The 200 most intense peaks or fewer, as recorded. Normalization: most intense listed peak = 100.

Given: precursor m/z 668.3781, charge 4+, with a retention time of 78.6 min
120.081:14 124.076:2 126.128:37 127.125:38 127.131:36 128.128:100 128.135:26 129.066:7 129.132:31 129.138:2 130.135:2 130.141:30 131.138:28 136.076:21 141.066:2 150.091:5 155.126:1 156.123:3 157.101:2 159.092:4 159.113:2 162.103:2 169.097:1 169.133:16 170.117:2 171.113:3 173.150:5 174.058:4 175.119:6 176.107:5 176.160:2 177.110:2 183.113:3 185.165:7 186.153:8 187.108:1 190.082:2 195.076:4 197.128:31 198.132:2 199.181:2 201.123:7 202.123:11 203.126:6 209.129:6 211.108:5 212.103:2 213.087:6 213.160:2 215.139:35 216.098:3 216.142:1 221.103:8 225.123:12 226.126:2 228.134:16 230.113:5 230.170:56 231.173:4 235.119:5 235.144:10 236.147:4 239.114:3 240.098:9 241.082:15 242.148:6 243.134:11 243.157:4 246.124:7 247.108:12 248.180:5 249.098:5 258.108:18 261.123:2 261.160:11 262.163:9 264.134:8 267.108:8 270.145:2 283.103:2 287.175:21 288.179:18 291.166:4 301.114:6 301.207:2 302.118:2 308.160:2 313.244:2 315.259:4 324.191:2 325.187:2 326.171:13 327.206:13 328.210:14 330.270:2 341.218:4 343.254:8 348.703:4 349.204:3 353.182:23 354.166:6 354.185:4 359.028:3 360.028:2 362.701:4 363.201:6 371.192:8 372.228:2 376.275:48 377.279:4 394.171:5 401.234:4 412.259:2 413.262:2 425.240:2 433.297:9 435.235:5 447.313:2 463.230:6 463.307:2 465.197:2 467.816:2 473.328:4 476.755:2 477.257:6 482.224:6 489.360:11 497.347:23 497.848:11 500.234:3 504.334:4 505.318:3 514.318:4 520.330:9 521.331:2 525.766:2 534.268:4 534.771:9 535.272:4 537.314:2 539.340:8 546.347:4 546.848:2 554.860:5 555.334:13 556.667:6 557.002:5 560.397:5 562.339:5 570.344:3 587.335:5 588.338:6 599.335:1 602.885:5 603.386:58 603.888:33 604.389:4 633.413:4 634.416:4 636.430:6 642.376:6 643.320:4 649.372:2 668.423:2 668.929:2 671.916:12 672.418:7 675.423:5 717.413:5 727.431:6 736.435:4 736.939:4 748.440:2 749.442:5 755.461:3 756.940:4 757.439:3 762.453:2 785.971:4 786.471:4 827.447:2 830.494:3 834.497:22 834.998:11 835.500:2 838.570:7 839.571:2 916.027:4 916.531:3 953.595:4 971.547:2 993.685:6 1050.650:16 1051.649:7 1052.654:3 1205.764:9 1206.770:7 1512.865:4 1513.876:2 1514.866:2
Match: ELQELVQYPVEHPDK(+229.16)FLK(+229.16) 99%
Mass error: -0.1 ppm | Matched intensity: 56% | Protein's organism: Mus musculus
Assigned peaks: imm(F) = 120.081; reporter ion = 126.128; reporter ion = 127.125; reporter ion = 127.131; reporter ion = 128.128; reporter ion = 128.135; reporter ion = 129.132; reporter ion = 129.138; reporter ion = 130.135; reporter ion = 130.141; reporter ion = 131.138; imm(Y) = 136.076; a2 = 215.139; a2 iso1 = 216.142; b2-H2O = 225.123; b2-H2O iso1 = 226.126; tag ion = 230.170; tag ion iso1 = 231.173; b2 = 243.134; int(PVE-H2O) = 308.160; int(PVE) = 326.171; int(LVQ) = 341.218; b3-H2O = 353.182; b3-NH3 = 354.166; b3-H2O iso1 = 354.185; b3 = 371.192; y1 = 376.275; y1 iso1 = 377.279; int(PVEH) = 463.230; b4-H2O = 482.224; y2 = 489.360; y4++ = 497.347; y4++ iso1 = 497.848; b4 = 500.234; y5-NH3++ = 546.347; y5-NH3++ iso1 = 546.848; y5++ = 554.860; y10+++ = 556.667; y10+++ iso1 = 557.002; int(PDK(+229.16)) = 570.344; y6++ = 603.386; y6++ iso1 = 603.888; y6++ iso2 = 604.389; y3 = 636.430; y7++ = 671.916; y7++ iso1 = 672.418; int(PDK(+229.16)F) = 717.413; y8-H2O++ = 727.431; y8++ = 736.435; y8++ iso1 = 736.939; y9++ = 785.971; y9++ iso1 = 786.471; int(PDK(+229.16)FL) = 830.494; y10++ = 834.497; y10++ iso1 = 834.998; y10++ iso2 = 835.500; y11++ = 916.027; y11++ iso1 = 916.531; y12-NH3++ = 971.547; y4 = 993.685; y6 = 1205.764; y6 iso1 = 1206.770

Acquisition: The material is from Mus musculus. The sample: material: liver. Enzyme used for proteolysis: trypsin. Source instrument: Q Exactive HF.